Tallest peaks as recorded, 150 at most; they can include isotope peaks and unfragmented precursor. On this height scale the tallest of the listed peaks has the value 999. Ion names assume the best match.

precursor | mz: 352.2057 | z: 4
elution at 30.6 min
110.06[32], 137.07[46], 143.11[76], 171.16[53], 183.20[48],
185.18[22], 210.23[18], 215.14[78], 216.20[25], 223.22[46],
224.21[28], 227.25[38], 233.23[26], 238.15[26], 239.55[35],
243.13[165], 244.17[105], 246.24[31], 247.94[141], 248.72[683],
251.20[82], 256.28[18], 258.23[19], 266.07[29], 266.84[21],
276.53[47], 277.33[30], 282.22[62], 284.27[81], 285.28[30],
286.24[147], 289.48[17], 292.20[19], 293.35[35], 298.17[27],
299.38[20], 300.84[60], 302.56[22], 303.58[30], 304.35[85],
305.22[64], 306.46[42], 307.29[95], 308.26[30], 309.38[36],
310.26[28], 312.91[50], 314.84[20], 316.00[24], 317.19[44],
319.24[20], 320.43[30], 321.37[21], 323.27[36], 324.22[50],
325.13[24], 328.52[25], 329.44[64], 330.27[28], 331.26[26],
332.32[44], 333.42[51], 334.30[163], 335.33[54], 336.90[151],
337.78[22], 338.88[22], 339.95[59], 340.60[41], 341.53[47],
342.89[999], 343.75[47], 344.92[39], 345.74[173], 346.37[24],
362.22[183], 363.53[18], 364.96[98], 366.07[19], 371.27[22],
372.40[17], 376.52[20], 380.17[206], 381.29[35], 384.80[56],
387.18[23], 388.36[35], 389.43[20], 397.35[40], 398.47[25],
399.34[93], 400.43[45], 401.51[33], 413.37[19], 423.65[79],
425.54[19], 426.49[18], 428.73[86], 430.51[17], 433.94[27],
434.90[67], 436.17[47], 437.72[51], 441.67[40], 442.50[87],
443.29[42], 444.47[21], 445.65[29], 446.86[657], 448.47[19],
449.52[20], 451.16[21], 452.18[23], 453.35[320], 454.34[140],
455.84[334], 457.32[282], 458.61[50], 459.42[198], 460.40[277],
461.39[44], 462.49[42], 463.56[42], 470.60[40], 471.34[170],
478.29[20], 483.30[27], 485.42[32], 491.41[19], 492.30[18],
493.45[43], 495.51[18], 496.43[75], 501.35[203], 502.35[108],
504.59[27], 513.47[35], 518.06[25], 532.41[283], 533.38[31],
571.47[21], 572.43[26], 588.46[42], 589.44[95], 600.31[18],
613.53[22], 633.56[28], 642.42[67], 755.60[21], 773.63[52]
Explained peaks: 185.18 y1, 286.24 y2, 399.34 y3, 248.72 y4++, 428.73 y7++, 457.32 y8++, 342.89 y9+++, 251.20 b2, 380.17 b3, 455.84 b8++, 304.35 b8+++, 362.22 b3-H2O, 446.86 b8-H2O++
Top candidate: HIEIGSK(+8)HPLTR(+10) (confidence 0.99)
Modifications: a heavy SILAC label on K7 and a heavy SILAC label on R12 | Monoisotopic mass: 1404.7956 Da | Bond coverage: 8 of 11 | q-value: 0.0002 | Protein: Phenylalanine--tRNA ligase alpha subunit (pheS, A6QG39) | Location: 103-114 | Taxon: Staphylococcus aureus

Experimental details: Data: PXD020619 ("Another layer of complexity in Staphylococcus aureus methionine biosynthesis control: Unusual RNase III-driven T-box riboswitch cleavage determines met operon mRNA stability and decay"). Sample source (organism): Staphylococcus aureus subsp. aureus str. Newman. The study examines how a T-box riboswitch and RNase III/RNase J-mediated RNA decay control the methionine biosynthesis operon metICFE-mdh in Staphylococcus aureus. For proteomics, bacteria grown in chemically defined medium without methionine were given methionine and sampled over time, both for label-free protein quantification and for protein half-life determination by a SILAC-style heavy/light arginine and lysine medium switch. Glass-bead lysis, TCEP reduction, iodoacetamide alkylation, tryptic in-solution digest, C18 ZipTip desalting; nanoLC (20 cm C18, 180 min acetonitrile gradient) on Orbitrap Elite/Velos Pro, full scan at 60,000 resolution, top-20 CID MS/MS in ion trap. Proteins were subjected to digestion with trypsin. The fragmentation method was CID. Expect fragment mass errors of up to 0.5 m/z.